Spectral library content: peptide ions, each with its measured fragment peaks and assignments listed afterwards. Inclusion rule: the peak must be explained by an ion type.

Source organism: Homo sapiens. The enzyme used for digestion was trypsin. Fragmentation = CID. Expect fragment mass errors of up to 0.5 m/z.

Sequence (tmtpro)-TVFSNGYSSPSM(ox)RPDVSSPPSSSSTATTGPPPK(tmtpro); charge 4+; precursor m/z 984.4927
371.7: 28 [y4++]
451.3: 7 [y1]
548.3: 14 [y2]
645.4: 15 [y3]
725.5: 16 [y4-NH3]
742.5: 100 [y4]
743.5: 31 [y4 M+1]
799.5: 41 [y5]
800.4: 17 [y5 M+1]
867.8: 6 [b13++]
900.5: 9 [y6]
974.3: 5 [b15++]
1023.9: 10 [b16++]
1066.9: 8 [b17++]
1073.5: 5 [b7]
1111.0: 39 [b18++]
1160.5: 7 [b8]
1247.5: 9 [b9]
1569.1: 7 [b28++]
1597.7: 48 [b29++]
Confidence: 0.99

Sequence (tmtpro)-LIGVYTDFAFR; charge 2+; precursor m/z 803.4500
305.2: 10 [y2-NH3]
390.3: 16 [a1]
418.3: 48 [b1]
419.3: 5 [b1 M+1]
451.2: 8 [y7-H2O++]
523.2: 6 [y4-NH3]
531.4: 37 [b2]
540.2: 100 [y4]
541.2: 18 [y4 M+1]
588.4: 15 [b3]
659.4: 5 [a4]
687.5: 30 [b4]
756.3: 5 [y6]
794.3: 14 [p-H2O++]
919.4: 16 [y7]
1018.4: 5 [y8]
1066.6: 84 [b7]
1067.5: 17 [b7 M+1]
1075.5: 55 [y9]
1076.5: 13 [y9 M+1]
1188.6: 63 [y10]
1189.5: 19 [y10 M+1]
1213.7: 6 [b8]
1284.7: 8 [b9]
1431.7: 7 [b10]
Confidence: 0.99

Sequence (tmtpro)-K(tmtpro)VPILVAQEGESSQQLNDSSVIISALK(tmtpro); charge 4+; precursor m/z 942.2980
451.3: 70 [y1]
452.3: 16 [y1 M+1]
523.8: 9 [b4++]
564.4: 100 [y2]
565.4: 37 [y2 M+1]
635.4: 31 [y3]
636.4: 12 [y3 M+1]
722.5: 34 [y4]
723.4: 14 [y4 M+1]
794.0: 10 [b9++]
835.5: 14 [y5]
887.5: 20 [b11++]
1038.5: 16 [b14++]
1102.6: 19 [b15++]
1159.1: 31 [b16++]
1410.2: 19 [b21++]
Confidence: 0.99